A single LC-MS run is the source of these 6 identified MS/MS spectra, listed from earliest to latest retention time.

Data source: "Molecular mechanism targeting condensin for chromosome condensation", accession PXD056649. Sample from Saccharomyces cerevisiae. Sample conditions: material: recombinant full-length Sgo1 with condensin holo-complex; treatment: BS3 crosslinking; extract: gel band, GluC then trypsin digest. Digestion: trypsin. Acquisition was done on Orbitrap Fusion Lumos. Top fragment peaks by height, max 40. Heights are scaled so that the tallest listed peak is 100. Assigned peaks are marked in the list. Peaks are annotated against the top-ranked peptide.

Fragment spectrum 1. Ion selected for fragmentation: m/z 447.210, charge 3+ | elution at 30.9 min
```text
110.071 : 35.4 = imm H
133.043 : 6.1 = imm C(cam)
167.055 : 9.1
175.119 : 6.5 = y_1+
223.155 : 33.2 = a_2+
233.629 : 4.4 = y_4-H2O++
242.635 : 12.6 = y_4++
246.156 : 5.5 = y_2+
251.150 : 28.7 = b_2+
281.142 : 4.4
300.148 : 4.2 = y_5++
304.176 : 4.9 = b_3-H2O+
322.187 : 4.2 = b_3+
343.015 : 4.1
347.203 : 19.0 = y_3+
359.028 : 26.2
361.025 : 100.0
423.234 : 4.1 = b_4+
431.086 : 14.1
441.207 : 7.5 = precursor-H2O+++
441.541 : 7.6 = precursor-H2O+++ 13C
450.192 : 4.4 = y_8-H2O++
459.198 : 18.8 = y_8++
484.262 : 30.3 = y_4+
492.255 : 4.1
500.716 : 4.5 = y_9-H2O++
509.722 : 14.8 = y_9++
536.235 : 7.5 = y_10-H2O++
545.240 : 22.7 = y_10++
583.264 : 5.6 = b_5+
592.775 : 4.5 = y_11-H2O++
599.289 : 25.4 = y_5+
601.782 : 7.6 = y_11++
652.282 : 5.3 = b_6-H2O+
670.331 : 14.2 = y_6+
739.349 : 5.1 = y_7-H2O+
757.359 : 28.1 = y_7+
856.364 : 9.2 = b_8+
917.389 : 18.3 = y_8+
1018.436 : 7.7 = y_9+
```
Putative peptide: HLATC[+57.0215]SADHTAR (99%)
Mods: carbamidomethylation on C5; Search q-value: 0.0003; Taxon: Saccharomyces cerevisiae

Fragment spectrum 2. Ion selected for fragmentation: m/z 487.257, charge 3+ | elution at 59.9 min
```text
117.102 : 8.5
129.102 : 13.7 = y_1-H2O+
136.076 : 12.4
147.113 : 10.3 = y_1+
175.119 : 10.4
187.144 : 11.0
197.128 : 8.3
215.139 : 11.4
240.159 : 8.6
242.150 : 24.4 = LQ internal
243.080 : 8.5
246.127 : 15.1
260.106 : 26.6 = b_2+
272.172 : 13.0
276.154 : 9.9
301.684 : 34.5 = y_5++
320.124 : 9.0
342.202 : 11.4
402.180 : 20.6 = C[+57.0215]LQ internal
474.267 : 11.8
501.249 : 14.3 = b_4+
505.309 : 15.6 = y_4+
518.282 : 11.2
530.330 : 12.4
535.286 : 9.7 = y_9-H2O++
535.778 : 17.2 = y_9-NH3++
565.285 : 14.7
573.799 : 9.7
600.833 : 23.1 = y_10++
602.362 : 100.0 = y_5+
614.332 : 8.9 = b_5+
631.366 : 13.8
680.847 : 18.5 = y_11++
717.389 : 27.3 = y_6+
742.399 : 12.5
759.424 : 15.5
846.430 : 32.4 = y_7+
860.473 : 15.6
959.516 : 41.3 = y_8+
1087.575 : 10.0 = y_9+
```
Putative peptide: VC[+57.0215]LQIEDPTTRK (99%)
Mods: carbamidomethylation on C2; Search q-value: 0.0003; Taxon: Saccharomyces cerevisiae

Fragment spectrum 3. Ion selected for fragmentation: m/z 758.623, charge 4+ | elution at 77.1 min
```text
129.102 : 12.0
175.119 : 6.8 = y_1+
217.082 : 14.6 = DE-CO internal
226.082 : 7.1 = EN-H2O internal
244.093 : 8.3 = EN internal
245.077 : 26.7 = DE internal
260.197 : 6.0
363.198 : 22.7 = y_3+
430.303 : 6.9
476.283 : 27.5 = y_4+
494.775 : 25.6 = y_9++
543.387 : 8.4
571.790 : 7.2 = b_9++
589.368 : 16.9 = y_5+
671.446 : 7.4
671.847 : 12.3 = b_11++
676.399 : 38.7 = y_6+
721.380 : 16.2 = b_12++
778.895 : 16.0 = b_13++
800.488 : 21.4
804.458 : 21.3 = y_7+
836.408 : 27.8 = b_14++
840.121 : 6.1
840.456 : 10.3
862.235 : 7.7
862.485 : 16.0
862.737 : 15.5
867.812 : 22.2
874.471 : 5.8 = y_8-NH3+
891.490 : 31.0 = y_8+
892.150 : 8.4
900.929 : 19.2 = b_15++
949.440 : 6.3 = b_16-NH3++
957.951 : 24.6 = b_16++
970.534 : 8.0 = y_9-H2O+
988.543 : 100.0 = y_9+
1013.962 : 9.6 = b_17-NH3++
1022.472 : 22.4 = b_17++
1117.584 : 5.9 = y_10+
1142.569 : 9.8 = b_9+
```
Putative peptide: KEEELIERDSLVDDENEPSQSLISTR (99%)
Mods: none; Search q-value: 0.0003; Taxon: Saccharomyces cerevisiae

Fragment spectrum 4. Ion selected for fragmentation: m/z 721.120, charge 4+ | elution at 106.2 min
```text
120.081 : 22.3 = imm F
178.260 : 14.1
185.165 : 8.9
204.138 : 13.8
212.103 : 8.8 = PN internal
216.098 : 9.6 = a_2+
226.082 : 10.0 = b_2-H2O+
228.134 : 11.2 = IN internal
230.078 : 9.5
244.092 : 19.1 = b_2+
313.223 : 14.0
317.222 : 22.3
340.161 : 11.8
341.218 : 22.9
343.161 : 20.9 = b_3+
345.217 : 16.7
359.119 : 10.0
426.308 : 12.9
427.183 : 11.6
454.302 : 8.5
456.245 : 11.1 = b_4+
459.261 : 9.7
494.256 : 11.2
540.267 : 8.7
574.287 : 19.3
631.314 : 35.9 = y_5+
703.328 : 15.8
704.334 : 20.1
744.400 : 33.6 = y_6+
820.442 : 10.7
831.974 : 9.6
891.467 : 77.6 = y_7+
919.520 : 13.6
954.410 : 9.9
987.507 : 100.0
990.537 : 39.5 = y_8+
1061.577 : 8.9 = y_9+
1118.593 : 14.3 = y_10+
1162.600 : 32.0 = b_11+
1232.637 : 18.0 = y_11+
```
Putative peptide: NEVIGIHWGGVPNEFNGAVFINENVR (90%)
Mods: none; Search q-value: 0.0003; Taxon: Staphylococcus aureus

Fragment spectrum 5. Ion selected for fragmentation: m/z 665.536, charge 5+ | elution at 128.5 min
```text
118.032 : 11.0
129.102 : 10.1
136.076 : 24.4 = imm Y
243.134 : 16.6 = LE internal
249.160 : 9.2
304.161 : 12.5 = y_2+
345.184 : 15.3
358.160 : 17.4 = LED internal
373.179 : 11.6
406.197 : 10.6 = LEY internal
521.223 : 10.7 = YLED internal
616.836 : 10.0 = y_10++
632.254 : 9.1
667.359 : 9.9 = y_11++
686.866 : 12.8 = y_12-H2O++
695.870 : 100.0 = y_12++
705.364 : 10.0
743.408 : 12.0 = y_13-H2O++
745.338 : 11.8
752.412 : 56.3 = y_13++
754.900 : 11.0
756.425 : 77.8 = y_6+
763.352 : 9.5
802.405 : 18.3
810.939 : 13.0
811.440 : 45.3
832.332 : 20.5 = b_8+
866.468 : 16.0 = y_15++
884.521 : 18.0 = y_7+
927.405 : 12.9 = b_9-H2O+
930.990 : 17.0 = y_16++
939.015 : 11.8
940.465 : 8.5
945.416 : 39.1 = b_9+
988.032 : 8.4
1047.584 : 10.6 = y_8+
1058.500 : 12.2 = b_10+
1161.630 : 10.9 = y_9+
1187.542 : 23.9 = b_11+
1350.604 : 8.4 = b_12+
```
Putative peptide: AEKESDDGLLEYLEDIIGTANYKPLIEER (99%)
Mods: none; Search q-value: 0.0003; Taxon: Saccharomyces cerevisiae

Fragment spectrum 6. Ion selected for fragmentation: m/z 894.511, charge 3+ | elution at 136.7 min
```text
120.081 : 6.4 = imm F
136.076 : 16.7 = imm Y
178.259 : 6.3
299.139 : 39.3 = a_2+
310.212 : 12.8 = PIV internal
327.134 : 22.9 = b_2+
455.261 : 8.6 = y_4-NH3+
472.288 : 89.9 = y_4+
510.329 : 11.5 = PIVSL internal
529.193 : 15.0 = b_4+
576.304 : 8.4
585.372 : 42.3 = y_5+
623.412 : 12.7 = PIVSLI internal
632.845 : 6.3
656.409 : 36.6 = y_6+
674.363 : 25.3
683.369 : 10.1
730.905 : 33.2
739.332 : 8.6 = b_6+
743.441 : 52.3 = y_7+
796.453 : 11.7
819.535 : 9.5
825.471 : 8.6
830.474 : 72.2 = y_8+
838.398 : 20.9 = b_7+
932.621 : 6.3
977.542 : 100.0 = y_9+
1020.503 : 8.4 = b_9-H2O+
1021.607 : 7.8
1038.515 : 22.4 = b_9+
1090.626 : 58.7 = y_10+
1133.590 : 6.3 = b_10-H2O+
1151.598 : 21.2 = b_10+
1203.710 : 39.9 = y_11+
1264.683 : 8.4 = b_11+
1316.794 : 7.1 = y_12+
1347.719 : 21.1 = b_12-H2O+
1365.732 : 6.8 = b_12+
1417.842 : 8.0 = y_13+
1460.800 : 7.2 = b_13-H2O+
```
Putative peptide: YYSDPIVSLIITIIIFSSALPLSR (99%)
Mods: none; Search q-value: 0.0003; Taxon: Saccharomyces cerevisiae